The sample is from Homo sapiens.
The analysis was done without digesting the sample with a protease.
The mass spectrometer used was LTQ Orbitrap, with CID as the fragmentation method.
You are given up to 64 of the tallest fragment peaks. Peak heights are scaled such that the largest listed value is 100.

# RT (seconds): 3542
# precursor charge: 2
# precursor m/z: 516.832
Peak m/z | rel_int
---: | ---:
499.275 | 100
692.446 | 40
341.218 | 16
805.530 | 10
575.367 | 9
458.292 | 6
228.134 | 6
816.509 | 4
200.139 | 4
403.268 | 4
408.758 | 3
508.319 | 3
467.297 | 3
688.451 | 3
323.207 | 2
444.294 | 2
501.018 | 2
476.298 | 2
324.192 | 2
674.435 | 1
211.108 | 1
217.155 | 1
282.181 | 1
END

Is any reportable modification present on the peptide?
No, none to report.

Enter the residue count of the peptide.
The peptide is 9 residues long.

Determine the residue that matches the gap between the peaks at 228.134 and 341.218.
It works out to 113.084, which fits leucine or isoleucine (L/I) (residue mass 113.084).

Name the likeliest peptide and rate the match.
#1 NLLPKLHVV, probability 99%

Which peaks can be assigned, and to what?
y(6) = 692.446, b(3) = 341.218, y(7) = 805.530, int. PKLHV = 575.367, b(8)++ = 458.292, b(2) = 228.134, b(7) = 816.509, a(2) = 200.139, y(7)++ = 403.268, b(7)++ = 408.758, precursor-NH3++ = 508.319, y(4) = 467.297, b(3)-H2O = 323.207, int. PKLH = 476.298, b(3)-NH3 = 324.192, b(2)-NH3 = 211.108, y(2) = 217.155

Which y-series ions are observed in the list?
y2, y4, y6 and y7.

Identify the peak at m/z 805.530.
Assignment for m/z 805.530: y(7), i.e. the last 7 residues (LPKLHVV), charge 1+.